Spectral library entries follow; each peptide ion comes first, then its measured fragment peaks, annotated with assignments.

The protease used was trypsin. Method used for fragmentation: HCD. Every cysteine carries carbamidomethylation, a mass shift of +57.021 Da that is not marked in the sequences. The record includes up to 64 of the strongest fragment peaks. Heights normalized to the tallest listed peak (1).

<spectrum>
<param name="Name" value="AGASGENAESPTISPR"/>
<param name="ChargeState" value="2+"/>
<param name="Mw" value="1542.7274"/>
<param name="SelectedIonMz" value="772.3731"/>
<masses>120.081 127.183 129.066 129.102 131.081 133.043 133.061 136.076 147.076 147.113 155.081 159.076 166.086 169.097 175.119 183.113 185.092 187.071 195.076 200.102 201.086 201.123 213.087 216.098 217.081 231.097 234.144 244.093 258.109 272.172 277.084 287.133 303.433 312.156 320.161 359.203 381.178 384.149 402.162 455.188 459.185 473.197 570.215 645.335 665.304 670.388 740.331 754.369 755.356 757.421 762.854 886.461 925.424 926.429 957.498 1054.477 1055.483 1071.543 1072.532 1126.512 1200.585 1213.551 1257.606 1258.593</masses>
<heights>0.074 0.143 0.066 0.342 0.075 0.069 0.081 0.150 0.059 0.180 0.086 0.188 0.061 0.068 0.278 0.062 0.069 0.083 0.079 0.172 0.069 0.085 0.403 0.148 0.159 0.183 0.076 0.154 0.070 0.279 0.061 0.134 0.194 0.153 0.069 0.730 0.064 0.059 0.069 0.062 0.067 0.064 0.181 0.238 0.924 0.787 0.063 0.268 0.065 1.000 0.078 0.867 0.079 0.294 0.597 0.196 0.245 0.725 0.201 0.179 0.219 0.367 0.394 0.075</heights>
<annotation>"" "" "b2" "" "internal-AS-CO" "" "" "" "" "" "" "internal-AS" "" "" "y1" "internal-IS-H2O" "internal-SP" "internal-GE" "" "b3" "internal-AE" "internal-IS" "" "internal-GAS" "internal-ES" "" "" "internal-EN" "" "y2" "" "b4" "" "" "" "y3" "" "" "internal-NAES" "b6-H2O" "" "b6" "b7-NH3" "" "" "y6" "" "" "" "y7" "" "y8" "" "" "y9" "" "" "y10" "" "" "y11" "" "y12" ""</annotation>
</spectrum>
Confidence: 0.99

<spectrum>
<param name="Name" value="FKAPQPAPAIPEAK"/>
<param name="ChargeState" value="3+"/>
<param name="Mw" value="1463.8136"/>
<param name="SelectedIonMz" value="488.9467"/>
<masses>120.081 126.936 129.102 130.086 136.075 141.102 143.118 147.113 157.133 159.076 159.091 169.097 171.113 175.118 183.149 185.129 187.070 198.233 201.123 204.135 218.150 226.118 227.102 233.164 235.107 242.149 249.159 279.672 284.196 286.662 297.156 298.138 303.116 315.197 321.190 325.185 335.188 347.195 360.223 363.213 370.708 396.222 444.245 453.247 458.238 483.788 493.278 537.279 545.304 555.290 557.322 572.317 598.330 604.813 628.366 640.326 640.827 692.371 725.420 752.376 806.452 862.482 863.483 880.472</masses>
<heights>0.763 0.057 0.665 0.132 0.396 0.157 0.250 0.275 0.324 0.074 0.117 0.282 0.286 0.140 0.052 0.177 0.093 0.051 0.099 0.177 0.304 0.212 0.133 0.130 0.135 0.111 0.092 0.112 0.154 0.155 0.095 0.161 0.057 0.109 0.099 0.092 0.198 0.050 0.051 0.283 0.096 0.056 1.000 0.057 0.134 0.106 0.054 0.050 0.533 0.051 0.096 0.312 0.104 0.101 0.057 0.165 0.187 0.493 0.997 0.050 0.125 0.274 0.451 0.050</heights>
<annotation>"immonium F" "" "y1-H2O" "y1-NH3" "" "" "" "y1" "" "" "" "" "" "" "" "" "" "" "y2-NH3" "" "y2" "" "" "" "" "" "" "" "" "b5^2+" "internal-APQ" "internal-PEA" "" "" "" "" "b6^2+" "y3" "" "y7^2+" "b7^2+" "" "y4" "" "" "" "" "" "" "b5-NH3" "y5" "b5" "" "" "y6" "" "" "" "y7" "" "" "" "" ""</annotation>
</spectrum>
Confidence: 0.99

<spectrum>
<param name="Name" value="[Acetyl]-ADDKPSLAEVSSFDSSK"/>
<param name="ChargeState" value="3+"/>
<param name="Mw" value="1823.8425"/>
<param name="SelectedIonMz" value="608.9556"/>
<masses>120.081 129.102 136.075 147.076 147.113 157.133 166.086 173.128 175.071 175.119 183.113 185.165 187.071 187.108 187.145 199.180 201.088 201.123 203.066 207.113 215.139 226.119 231.114 234.145 249.123 318.143 321.175 330.181 336.154 344.195 350.134 403.235 413.219 431.228 436.204 449.239 498.250 527.245 558.288 583.274 601.339 637.322 638.296 655.340 670.302 700.413 727.358 739.328 741.376 757.333 768.421 769.370 838.391 840.401 856.404 869.472 951.430 967.442 969.455 985.442 1016.540 1032.522 1056.472 1103.566</masses>
<heights>0.298 0.198 0.080 0.021 0.082 0.073 0.038 0.084 0.036 0.055 0.058 0.022 0.043 0.049 0.047 0.037 0.077 0.127 0.021 0.038 0.055 0.035 0.023 0.039 0.040 0.086 0.089 0.022 0.048 0.019 0.039 0.022 0.020 0.155 0.078 0.080 0.023 0.051 0.075 0.126 0.059 0.050 0.052 1.000 0.195 0.033 0.048 0.056 0.048 0.495 0.109 0.139 0.034 0.074 0.217 0.083 0.046 0.019 0.167 0.066 0.055 0.046 0.019 0.049</heights>
<annotation>"immonium F" "y1-H2O" "" "internal-SS-CO" "y1" "" "" "internal-SL-CO" "internal-SS" "" "internal-SL-H2O" "" "" "internal-VS" "" "" "a2" "internal-SL" "internal-DS" "" "" "" "" "y2" "" "" "y3" "" "" "" "internal-SFD" "" "" "" "y4" "" "internal-PSLAE" "" "" "y5" "" "" "" "" "y6" "" "" "y7-H2O" "y14^2+" "y7" "" "b7" "y8-H2O" "b8" "y8" "" "b9-H2O" "y9-H2O" "b9" "y9" "" "" "y10" ""</annotation>
</spectrum>
Confidence: 0.99